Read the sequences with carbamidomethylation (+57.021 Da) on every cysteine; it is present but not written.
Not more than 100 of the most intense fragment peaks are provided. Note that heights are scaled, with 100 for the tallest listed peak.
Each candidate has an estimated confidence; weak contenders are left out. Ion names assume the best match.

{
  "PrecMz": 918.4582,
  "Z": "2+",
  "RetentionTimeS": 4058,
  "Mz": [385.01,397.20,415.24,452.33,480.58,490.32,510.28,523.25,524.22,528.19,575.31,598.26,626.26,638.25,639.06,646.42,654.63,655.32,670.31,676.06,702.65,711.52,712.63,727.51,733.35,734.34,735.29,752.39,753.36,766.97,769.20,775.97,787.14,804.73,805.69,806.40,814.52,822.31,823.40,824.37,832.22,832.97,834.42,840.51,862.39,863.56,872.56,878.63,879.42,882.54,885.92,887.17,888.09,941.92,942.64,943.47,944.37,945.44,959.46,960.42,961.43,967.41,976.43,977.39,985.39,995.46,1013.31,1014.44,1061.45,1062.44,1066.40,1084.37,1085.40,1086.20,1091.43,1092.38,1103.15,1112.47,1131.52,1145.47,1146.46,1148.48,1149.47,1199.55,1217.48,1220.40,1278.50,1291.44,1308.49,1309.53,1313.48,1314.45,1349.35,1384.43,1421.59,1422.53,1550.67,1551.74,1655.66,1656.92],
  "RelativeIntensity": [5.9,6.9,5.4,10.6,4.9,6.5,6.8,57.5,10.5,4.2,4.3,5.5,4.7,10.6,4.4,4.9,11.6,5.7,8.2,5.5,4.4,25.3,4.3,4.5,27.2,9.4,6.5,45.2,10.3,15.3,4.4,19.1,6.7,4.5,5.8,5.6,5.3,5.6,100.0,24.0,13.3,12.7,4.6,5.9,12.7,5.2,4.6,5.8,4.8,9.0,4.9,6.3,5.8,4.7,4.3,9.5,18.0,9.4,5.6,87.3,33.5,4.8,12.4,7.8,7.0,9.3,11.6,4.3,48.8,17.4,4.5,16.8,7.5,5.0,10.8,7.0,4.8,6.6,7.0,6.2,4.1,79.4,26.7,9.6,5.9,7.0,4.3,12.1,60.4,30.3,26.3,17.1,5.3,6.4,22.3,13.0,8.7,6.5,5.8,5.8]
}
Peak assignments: 452.33 (y4); 523.25 (y5); 638.25 (y6); 752.39 (y7); 823.40 (y8); 960.42 (y9); 1061.45 (y10); 1148.48 (y11); 1308.49 (y12); 654.63 (y12 2+); 1421.59 (y13); 711.52 (y13 2+); 1550.67 (y14); 775.97 (y14 2+); 415.24 (b4); 528.19 (b5); 1013.31 (b9); 1084.37 (b10); 1313.48 (b12); 1384.43 (b13); 1655.66 (b16); 806.40 (y8-NH3); 943.47 (y9-NH3); 1131.52 (y11-NH3); 1291.44 (y12-NH3); 766.97 (y14-H2O 2+); 397.20 (b4-H2O); 510.28 (b5-H2O); 670.31 (b6-H2O); 995.46 (b9-H2O); 1066.40 (b10-H2O); 985.39 (a9); 524.22 (y5 isotope); 639.06 (y6 isotope); 753.36 (y7 isotope); 824.37 (y8 isotope); 961.43 (y9 isotope); 1014.44 (b9 isotope); 1062.44 (y10 isotope); 1085.40 (b10 isotope); 1149.47 (y11 isotope); 1309.53 (y12 isotope); 1314.45 (b12 isotope); 1422.53 (y13 isotope); 1551.74 (y14 isotope)
Top candidate: ATIELCSTHANDASALR[Label:13C(6)], very strong, 99%
Modified residues: a heavy SILAC label on R17
Chemical formula: C68[13C]6H124N24O28S
Theoretical neutral mass: 1834.8939 Da
Intensity explained: 72%
Backbone bonds with an ion: 12 of 16
Protein match: Exportin-2 (CSE1L, P55060)
Species: Homo sapiens
Residues the ladder does not order: A1-I3, S14-L16

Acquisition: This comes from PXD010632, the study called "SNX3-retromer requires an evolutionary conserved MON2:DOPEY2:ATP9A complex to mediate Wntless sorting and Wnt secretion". The sample material stems from Homo sapiens. SILAC-labelled (light/medium/heavy) RPE-1 cells lysed in NP40 buffer; GFP nanotrap immunoisolation; pooled beads eluted in LDS buffer; SDS-PAGE separation; LC-MS/MS on LTQ Orbitrap Velos. Conditions of this sample: strain: RPE-1; material: cell lysate; extract: GFP nanotrap immunoprecipitation; silac channels: GFP (light), GFP-SNX3 (medium), GFP-SNX12 (heavy). Peptides were produced with trypsin as the protease. Run on LTQ Orbitrap Velos, fragmented with CID. The fragment scans are low resolution (about ±0.5 m/z).